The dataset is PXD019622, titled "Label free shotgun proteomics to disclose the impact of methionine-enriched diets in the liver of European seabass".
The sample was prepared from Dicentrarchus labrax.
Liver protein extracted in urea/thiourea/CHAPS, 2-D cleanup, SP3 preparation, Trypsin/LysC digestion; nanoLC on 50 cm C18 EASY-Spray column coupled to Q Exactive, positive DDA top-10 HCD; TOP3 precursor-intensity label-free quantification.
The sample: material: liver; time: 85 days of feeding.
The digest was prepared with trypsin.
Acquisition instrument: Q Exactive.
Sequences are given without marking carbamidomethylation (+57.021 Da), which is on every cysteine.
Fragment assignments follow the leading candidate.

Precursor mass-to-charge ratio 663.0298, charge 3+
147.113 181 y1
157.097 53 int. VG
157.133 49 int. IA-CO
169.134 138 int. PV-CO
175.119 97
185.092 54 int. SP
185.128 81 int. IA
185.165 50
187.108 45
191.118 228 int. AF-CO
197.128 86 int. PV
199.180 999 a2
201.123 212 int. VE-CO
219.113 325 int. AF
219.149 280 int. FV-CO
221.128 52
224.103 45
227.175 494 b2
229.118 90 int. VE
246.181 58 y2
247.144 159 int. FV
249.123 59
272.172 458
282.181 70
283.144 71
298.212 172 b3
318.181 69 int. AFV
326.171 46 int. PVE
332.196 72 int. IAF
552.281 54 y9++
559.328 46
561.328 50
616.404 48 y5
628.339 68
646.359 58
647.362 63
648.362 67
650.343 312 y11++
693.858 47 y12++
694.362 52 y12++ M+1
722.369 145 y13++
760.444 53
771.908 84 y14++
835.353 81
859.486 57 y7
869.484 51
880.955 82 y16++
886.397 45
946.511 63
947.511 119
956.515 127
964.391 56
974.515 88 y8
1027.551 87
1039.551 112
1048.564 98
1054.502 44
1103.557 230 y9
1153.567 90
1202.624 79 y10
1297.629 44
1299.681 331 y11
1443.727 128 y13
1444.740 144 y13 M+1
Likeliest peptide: IIAFVGSPVEDNEKELVK
Confidence: 0.99
Mods: none
Molecular formula: C90H147N21O29
Monoisotopic mass: 1986.0674 Da
Error: +0.1 ppm
Source protein: 26S proteasome non-ATPase regulatory subunit 4 (A0A8C4GSL8)
Position in protein: 102-119
Organism: Dicentrarchus labrax